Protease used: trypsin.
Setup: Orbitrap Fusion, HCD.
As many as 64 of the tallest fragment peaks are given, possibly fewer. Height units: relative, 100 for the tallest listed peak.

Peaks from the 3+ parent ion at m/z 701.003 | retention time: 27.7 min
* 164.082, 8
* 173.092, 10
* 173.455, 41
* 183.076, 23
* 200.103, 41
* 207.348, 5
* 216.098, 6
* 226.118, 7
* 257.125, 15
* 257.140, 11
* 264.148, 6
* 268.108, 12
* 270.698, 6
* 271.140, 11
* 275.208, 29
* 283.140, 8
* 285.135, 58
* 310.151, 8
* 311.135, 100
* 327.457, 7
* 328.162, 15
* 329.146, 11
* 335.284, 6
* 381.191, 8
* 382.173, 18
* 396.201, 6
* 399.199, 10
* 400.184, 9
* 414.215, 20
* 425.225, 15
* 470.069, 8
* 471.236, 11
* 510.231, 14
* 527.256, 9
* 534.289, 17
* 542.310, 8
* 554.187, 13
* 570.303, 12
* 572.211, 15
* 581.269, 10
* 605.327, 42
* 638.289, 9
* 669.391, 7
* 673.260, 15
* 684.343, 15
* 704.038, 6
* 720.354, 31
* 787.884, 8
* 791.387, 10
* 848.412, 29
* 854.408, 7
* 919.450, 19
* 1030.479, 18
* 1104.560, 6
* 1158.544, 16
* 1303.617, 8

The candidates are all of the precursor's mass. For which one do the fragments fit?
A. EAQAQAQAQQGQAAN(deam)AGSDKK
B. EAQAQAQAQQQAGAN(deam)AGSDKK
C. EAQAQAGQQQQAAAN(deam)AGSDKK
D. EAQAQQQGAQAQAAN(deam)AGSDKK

Option: B; peptide: EAQAQAQAQQQAGAN(deam)AGSDKK. Series b and y, matched ions: 9 for A, 11 for B, 8 for C and 8 for D.

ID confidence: confident, 99%
Identified fragments:
173.092,a2
183.076,b2-H2O
200.103,internal AQ
216.098,internal AGS
257.125,internal QQ
271.140,internal AQA
275.208,y2
311.135,b3-H2O
328.162,internal QAQ
329.146,b3
382.173,b4-H2O
396.201,y8 2+
399.199,internal AQAQ
400.184,b4
510.231,b5-H2O
534.289,y5
581.269,b6-H2O
605.327,y6
720.354,y7
791.387,y8
848.412,y9
919.450,y10
1030.479,y11-NH3
1158.544,y12-NH3
1303.617,y13